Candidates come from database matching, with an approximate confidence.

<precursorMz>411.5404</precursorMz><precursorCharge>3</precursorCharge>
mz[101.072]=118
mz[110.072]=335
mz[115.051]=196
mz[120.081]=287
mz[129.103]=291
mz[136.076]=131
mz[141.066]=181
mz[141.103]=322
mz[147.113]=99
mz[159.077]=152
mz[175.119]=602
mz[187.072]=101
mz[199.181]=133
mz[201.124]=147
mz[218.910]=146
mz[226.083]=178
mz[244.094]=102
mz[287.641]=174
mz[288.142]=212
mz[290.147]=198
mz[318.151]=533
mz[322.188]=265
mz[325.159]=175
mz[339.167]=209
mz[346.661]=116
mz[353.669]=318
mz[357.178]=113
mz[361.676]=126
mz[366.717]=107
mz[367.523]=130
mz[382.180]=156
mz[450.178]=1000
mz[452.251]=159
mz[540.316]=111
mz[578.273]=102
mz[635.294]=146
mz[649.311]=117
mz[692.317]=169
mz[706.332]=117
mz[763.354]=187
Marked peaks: y1 at 175.119, y2 at 290.147, y3 at 450.178, y4 at 692.317, y4^2+ at 346.661, y5 at 763.354, y5^2+ at 382.180, b2 at 244.094, b3 at 357.178, b2-H2O at 226.083, b3-H2O at 339.167, b4-H2O at 452.251, a1 at 101.072
Rank 1: QDLLAK(gg)C(cam)DR, probability 0.99
Modified residues: a diglycine remnant of ubiquitin on K6 and carbamidomethylation on C7; Formula: C49H85N17O18S; Calculated monoisotopic mass: 1231.5979 Da; Explained intensity: 39%; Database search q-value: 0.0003; From protein: Vinculin (VCL, P18206); Organism: Homo sapiens

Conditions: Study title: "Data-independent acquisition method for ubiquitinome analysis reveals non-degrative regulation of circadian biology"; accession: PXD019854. The origin of the sample is Homo sapiens. Sample conditions: strain: U2OS; material: cells; treatment: MG132 (proteasome inhibitor); dose: 10 µM; time: 4 h; medium: DMEM with 10% fetal bovine serum; extract: diGly (K-ε-GG) antibody enrichment; fraction: pool P2. The protease here was trypsin. Data were collected with HCD fragmentation on Q Exactive.